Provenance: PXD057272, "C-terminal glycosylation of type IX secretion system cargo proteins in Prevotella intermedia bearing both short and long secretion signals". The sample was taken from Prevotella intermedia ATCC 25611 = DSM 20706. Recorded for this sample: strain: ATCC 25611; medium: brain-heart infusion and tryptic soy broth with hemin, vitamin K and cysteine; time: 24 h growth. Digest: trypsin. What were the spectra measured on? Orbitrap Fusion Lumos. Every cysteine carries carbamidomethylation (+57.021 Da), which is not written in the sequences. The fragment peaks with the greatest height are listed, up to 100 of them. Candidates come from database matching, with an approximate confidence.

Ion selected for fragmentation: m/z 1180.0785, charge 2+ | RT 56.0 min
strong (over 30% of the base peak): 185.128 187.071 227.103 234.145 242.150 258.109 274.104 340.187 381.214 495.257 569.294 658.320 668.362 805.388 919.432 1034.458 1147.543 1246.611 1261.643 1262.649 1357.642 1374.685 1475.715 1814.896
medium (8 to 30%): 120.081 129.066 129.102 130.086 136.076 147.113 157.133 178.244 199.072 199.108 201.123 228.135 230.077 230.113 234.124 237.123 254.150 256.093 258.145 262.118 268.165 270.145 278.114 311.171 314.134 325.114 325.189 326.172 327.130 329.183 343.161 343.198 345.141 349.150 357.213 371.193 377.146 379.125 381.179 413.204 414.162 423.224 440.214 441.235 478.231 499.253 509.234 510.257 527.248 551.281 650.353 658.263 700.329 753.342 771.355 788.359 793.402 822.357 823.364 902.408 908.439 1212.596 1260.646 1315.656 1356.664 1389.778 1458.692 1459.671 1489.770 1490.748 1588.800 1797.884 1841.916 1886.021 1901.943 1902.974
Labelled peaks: 120.081 = F immonium | 129.066 = int(AG) | 129.102 = y1-H2O | 130.086 = y1-NH3 | 136.076 = Y immonium | 147.113 = y1 | 157.133 = a2 | 185.128 = b2 | 187.071 = int(GE) | 199.108 = int(PE-CO) | 227.103 = int(PE) | 228.135 = int(QV) | 230.077 = int(DN) | 230.113 = int(TQ) | 234.124 = int(NF-CO) | 234.145 = y2 | 242.150 = b3 | 256.093 = int(GES-H2O) | 258.109 = int(AGE) | 262.118 = int(NF) | 274.104 = int(GES) | 278.114 = int(YN) | 311.171 = int(TQV-H2O) | 314.134 = int(SPE) | 329.183 = int(TQV) | 340.187 = int(PEL) | 343.161 = int(IDN) | 343.198 = a4 | 345.141 = int(AGES) | 349.150 = int(NFS) | 371.193 = b4 | 377.146 = int(DNF) | 381.214 = y3 | 440.214 = b5-H2O | 441.235 = int(PELT) | 478.231 = y4-NH3 | 495.257 = y4 | 527.248 = b6-H2O | 569.294 = int(PELTQ) | 658.320 = y5 | 668.362 = int(PELTQV) | 753.342 = b8-H2O | 771.355 = b8 | 788.359 = y6-NH3 | 805.388 = y6 | 902.408 = y7-NH3 | 919.432 = y7 | 1034.458 = y8 | 1147.543 = y9 | 1246.611 = y10 | 1356.664 = y11-H2O | 1357.642 = y11-NH3 | 1458.692 = y12-NH3 | 1475.715 = y12 | 1588.800 = y13 | 1797.884 = y15-NH3 | 1814.896 = y15 | 1901.943 = y16
Possible sequences:
  IAGESSPELTQVIDNFYNFSK [99%]
Explained intensity: 72%
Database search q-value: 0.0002
Neutral mass: 2358.142 Da
Order not shown by the fragments: I1-A2, P7-E8, T10-Q11